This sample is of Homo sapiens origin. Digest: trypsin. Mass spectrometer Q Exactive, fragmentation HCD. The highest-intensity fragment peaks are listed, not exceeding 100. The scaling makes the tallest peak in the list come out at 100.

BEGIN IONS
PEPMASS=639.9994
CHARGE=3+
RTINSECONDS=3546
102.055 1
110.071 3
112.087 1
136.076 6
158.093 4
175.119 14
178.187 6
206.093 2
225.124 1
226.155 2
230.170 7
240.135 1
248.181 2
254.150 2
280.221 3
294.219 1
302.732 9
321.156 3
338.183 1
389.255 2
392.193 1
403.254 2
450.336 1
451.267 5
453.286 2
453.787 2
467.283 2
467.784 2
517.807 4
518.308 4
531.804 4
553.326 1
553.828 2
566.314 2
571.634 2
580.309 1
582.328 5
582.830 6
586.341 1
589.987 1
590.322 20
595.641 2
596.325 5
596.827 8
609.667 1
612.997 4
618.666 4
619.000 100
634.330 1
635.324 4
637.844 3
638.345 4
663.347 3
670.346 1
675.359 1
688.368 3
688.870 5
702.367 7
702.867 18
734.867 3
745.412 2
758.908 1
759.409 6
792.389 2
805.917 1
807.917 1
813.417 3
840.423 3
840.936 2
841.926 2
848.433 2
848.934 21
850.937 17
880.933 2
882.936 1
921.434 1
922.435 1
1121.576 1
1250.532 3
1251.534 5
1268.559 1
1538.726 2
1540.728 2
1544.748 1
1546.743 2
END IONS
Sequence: [TMT6plex]-K[TMT6plex]W[Dioxidation]QEEM[Oxidation]ELYR
Confidence: 0.40
Alternative assignments: anything else 0.60
Labelled peaks:
y1: 175.119
y2: 338.183
y3: 451.267
y4: 580.309
b1++: 294.219
b2++: 403.254
b3++: 467.283
b4++: 531.804
b5++: 596.325
y1-NH3: 158.093
y2-NH3: 321.156
y5-CH4SO: 663.347
y6-CH4SO: 792.389
y7-CH4SO: 921.434
precursor-CH4SO+++: 618.666
imm E: 102.055
imm R-NH3: 112.087
imm Y: 136.076
whole tag: 230.170
b3++ isotope: 467.784
y7-CH4SO isotope: 922.435